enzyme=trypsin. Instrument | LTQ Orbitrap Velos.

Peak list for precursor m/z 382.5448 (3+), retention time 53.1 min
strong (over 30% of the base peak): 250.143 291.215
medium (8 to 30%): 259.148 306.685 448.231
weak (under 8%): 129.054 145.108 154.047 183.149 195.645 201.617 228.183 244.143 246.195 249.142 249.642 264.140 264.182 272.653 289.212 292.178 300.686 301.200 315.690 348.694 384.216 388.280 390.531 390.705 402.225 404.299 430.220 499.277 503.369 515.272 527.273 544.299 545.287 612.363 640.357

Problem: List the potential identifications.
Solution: (+144.10)-FSS(+79.97)PIVK(+144.10)
How sure: strong, 85%
Lower-ranked matches: (+144.10)-FS(+79.97)SPIVK(+144.10) (very weak, 15%)

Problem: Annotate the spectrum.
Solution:
291.215  y1
195.645  y2++
503.369  y3
384.216  y5++
292.178  b1
448.231  b3-H3PO4
545.287  b4-H3PO4
264.182  a1
145.108  cleaved tag

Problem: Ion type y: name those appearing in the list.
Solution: y1, y2, y3 and y5.